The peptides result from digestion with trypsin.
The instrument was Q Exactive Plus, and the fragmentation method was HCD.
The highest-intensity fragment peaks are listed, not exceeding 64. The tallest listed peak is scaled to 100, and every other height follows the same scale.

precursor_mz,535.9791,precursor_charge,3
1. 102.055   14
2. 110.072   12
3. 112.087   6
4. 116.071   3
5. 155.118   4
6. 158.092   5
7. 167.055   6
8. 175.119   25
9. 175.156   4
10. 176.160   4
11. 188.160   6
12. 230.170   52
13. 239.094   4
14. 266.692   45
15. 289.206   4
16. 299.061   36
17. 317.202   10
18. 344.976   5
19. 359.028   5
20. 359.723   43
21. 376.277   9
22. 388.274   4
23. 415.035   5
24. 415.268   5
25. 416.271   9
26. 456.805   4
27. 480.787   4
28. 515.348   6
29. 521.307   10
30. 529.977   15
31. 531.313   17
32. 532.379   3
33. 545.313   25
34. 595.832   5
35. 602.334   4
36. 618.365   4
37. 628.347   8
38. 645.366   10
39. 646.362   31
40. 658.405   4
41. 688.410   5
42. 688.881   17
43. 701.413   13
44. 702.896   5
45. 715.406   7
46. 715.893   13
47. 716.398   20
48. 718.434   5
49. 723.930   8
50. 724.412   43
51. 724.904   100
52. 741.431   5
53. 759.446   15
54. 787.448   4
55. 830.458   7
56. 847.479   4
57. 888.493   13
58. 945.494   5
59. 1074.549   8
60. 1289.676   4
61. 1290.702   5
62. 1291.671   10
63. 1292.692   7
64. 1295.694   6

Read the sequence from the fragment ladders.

Given a precursor m/z of 535.9791 and a charge of 3+, the neutral mass equals 1604.915 Da.

Starting from water plus a proton (19.018), the y series reads from the C-terminus:
y1 175.119: +156.101 = R
y2 532.379: +357.260 = K(+229.16)
y4 718.434: +186.055 = possibly A + D, or E + G
y5 847.479: +129.045 = E
Mass difference, last y ion to MH+: 758.44 = an open gap

b ladder, starting at 1.007 for a proton, read from the N-terminus:
b1 317.202: +316.195 = S with the terminal +229.16
b2 416.271: +99.069 = V
b3 545.313: +129.042 = E
b4 646.362: +101.049 = T
b5 759.446: +113.084 = L/I
b6 888.493: +129.047 = E
b8 1074.549: +186.056 = possibly A + D, or E + G
MH+ less water exceeds the last b ion by 513.36, corresponding to possibly K(+229.16) + R

Putting the steps together: [TMT6plex]-SVETLE<gap 186.056>K[TMT6plex]R. This is not a full sequence. Mass does not tell L from I, so L stands for either.

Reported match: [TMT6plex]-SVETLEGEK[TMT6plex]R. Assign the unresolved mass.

186.056 Da is GE, whose residues add up to 186.064.
Calculated mass 1604.914 Da; observed 1604.915 Da.

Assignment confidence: 0.99
Labelled peaks: y1 175.119, y2 532.379, y2²⁺ 266.692, y4 718.434, y4²⁺ 359.723, y5 847.479, y6²⁺ 480.787, y7²⁺ 531.313, y8²⁺ 595.832, y9²⁺ 645.366, b1 317.202, b2 416.271, b3 545.313, b4 646.362, b5 759.446, b6 888.493, b8 1074.549, y1-NH3 158.092, y2-NH3 515.348, y4-NH3 701.413, y5-NH3 830.458, b4-H2O 628.347, b5-H2O 741.431, a1 289.206, a2 388.274, a4 618.365, precursor-H2O³⁺ 529.977, imm E 102.055, imm R-NH3 112.087, intact tag 230.170